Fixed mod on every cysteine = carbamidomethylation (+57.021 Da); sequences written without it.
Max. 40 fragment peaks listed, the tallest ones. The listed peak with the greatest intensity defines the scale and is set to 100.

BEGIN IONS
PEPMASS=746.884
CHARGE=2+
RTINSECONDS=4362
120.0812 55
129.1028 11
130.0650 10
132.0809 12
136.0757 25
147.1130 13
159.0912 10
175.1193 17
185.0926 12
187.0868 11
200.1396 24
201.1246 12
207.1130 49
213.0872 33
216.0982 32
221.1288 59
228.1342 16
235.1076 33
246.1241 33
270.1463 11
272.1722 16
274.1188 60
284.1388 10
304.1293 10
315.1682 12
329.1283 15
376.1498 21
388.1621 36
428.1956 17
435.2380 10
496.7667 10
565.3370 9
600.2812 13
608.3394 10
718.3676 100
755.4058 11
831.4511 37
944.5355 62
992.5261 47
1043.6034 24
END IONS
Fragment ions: 147.1130: y1 +K; 565.3370: y5; 992.5261: y9; 496.7667: y9^2; 274.1188: b2 +SW; 388.1621: b3 +N; 129.1028: y1-H2O; 246.1241: a2; 329.1283: int(PCA); 428.1956: int(PCAV); 600.2812: int(PCAVTA); 120.0812: immonium F; 159.0912: immonium W
Potential peptides:
- SWNLPCAVTAVFK (90%)
Molecular formula: C69H105N17O18S | Monoisotopic mass: 1491.7544 Da | Backbone bonds with an ion: 5 of 12 | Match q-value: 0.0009 | Neutral mass: 1491.753 Da | Residues whose order the peaks leave open: S1-W2, P5-V8, T9-F12
Likely co-fragmented peptide: SFSQVLLPWYPR, 2+, precursor 746.91. Ions: 175.1193: y1; 235.1076: b2; 272.1722: y2; 435.2380: y3; 718.3676: y5; 831.4511: y6; 944.5355: y7; 1043.6034: y8

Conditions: The peptides come from proteins digested with trypsin. Tandem mass spectra were obtained by HCD.